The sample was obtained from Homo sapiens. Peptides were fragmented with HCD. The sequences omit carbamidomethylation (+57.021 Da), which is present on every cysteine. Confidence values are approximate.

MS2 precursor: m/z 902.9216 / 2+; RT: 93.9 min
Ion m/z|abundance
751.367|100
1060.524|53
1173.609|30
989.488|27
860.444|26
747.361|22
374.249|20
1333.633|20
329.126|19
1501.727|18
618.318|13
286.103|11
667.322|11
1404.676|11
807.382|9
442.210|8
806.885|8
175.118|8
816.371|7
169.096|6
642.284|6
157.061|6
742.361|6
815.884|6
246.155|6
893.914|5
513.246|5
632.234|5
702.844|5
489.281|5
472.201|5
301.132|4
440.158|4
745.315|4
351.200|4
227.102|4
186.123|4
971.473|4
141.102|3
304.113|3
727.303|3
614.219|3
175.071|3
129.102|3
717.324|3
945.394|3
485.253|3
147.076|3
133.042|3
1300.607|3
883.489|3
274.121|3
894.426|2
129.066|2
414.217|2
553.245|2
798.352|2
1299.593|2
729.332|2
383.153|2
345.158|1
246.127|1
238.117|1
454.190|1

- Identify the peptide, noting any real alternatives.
  SSEPACLAEIEEDKAR - secure, 99%

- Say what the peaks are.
  175.118 → y1
246.155 → y2
374.249 → y3
489.281 → y4
618.318 → y5
747.361 → y6
860.444 → y7
989.488 → y8
1060.524 → y9
1173.609 → y10
1333.633 → y11
667.322 → y11^2
1404.676 → y12
702.844 → y12^2
1501.727 → y13
751.367 → y13^2
815.884 → y14^2
175.071 → b2
304.113 → b3
472.201 → b5
632.234 → b6
745.315 → b7
945.394 → b9
971.473 → y8-H2O
742.361 → y13-H2O^2
806.885 → y14-H2O^2
807.382 → y14-NH3^2
157.061 → b2-H2O
286.103 → b3-H2O
383.153 → b4-H2O
454.190 → b5-H2O
614.219 → b6-H2O
727.303 → b7-H2O
147.076 → a2
717.324 → a7
893.914 → parent-H2O^2
141.102 → PA-CO internal
169.096 → PA internal
227.102 → EP internal
246.127 → CL-CO internal
274.121 → CL internal
329.126 → PAC internal
345.158 → ACL internal
442.210 → PACL internal
513.246 → PACLA internal
133.042 → imm(C(cam))